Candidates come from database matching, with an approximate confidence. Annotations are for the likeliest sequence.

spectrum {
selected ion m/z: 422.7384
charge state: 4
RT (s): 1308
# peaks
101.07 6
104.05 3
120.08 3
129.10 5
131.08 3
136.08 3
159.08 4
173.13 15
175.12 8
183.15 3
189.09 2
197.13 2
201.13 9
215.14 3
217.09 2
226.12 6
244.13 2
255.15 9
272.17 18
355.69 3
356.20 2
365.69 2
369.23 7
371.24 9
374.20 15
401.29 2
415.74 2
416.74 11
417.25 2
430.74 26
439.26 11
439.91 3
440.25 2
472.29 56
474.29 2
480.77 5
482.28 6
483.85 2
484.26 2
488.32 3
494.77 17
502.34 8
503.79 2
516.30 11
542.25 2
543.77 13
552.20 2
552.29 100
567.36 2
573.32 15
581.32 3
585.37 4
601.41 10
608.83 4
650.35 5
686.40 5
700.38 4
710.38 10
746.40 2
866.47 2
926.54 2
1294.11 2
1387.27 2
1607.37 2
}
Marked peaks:
  175.12 y1 +R
  272.17 y2 +P
  371.24 y3 +V
  472.29 y4 +T
  585.37 y5 +I
  374.20 b6++
  430.74 b7++ +L
  494.77 b8++ +Q
  552.29 b9++ +D
  608.83 b10++ +I
  439.91 b11+++ +T
  255.15 y2-NH3
  567.36 y5-H2O
  543.77 b9-NH3++
  650.35 b11-H2O++
  173.13 internal SL-CO
  197.13 internal VP
  201.13 internal SL
  215.14 internal IT
  101.07 immonium Q
  136.08 immonium Y
Peptide call: RRPSYSLQDITVPR - near certain, 99%
Mods: none
Precursor mass error: +4.7 ppm
Share of listed intensity explained: 64%
Cleavages seen: 8 of 13
Source protein: CO dehydrogenase flavoprotein-like, FAD-binding, subdomain 2 (DEACI_0105, A0A8S0WDR4)
Protein positions: 332-345
Observed mass: 1686.924 Da
Residues the ladder does not order: R1-S6

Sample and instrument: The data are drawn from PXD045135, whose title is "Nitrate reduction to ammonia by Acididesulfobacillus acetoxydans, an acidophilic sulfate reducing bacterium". Sample from Acididesulfobacillus acetoxydans. Sample details: strain: DSM 29876; material: cells; medium: anoxic basal medium with glycerol and yeast extract; time: mid-exponential phase; treatment: nitrate as electron acceptor (20 mM nitrate). The digestion used trypsin. The spectra come from Orbitrap Exploris 480, and fragmentation was by HCD.